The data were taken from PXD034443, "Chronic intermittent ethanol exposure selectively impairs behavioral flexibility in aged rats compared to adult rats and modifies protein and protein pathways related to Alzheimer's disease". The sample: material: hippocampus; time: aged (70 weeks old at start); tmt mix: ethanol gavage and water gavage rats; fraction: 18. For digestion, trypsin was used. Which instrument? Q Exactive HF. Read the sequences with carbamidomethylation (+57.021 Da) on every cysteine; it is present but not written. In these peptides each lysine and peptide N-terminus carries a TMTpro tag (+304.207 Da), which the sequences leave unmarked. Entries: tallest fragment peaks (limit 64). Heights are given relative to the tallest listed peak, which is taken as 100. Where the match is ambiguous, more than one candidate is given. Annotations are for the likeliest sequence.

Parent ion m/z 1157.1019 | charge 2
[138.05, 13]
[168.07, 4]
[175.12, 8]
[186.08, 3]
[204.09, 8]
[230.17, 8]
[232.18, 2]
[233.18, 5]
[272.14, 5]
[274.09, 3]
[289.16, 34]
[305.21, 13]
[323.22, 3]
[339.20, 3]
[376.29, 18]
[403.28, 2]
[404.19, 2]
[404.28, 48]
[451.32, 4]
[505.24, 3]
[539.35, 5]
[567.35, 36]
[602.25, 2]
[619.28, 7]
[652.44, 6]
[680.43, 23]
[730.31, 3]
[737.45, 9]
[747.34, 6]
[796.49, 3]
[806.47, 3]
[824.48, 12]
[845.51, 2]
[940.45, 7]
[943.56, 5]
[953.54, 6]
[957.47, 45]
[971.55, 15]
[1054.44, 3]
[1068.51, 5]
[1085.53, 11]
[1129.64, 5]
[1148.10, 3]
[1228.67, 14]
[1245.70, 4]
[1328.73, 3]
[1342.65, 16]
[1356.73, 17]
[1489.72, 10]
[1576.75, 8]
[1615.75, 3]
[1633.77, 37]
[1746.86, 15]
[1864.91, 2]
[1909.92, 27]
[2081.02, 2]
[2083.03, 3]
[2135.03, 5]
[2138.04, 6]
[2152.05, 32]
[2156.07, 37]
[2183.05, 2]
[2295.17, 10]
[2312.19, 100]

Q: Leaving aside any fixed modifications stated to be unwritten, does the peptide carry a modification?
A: Nope.

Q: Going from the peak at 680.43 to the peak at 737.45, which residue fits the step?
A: Between the peaks lies a gap of 57.02, matching glycine (G), for which the residue mass is 57.02.

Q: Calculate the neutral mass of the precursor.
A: From (m/z − 1.00728) × 2 we get 2312.189 Da.

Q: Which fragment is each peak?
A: 175.12 (y1) | 289.16 (y2) | 404.19 (y3) | 505.24 (y4) | 619.28 (y5) | 747.34 (y6) | 957.47 (y8) | 1085.53 (y9) | 1342.65 (y11) | 1489.72 (y12) | 1576.75 (y13) | 1633.77 (y14) | 1746.86 (y15) | 1909.92 (y16) | 404.28 (b1) | 567.35 (b2) | 680.43 (b3) | 737.45 (b4) | 824.48 (b5) | 971.55 (b6) | 1228.67 (b8) | 1356.73 (b9) | 272.14 (y2-NH3) | 602.25 (y5-NH3) | 730.31 (y6-NH3) | 940.45 (y8-NH3) | 1068.51 (y9-NH3) | 1615.75 (y14-H2O) | 806.47 (b5-H2O) | 953.54 (b6-H2O) | 376.29 (a1) | 539.35 (a2) | 652.44 (a3) | 796.49 (a5) | 943.56 (a6) | 1328.73 (a9) | 1148.10 (prec-H2O 2+) | 339.20 (int QPL) | 305.21 (cleaved tag)

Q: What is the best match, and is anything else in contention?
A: VYIGSFWAQPLQNTDNR - near certain

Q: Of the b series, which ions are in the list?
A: b1, b2, b3, b4, b5, b6, b8 and b9.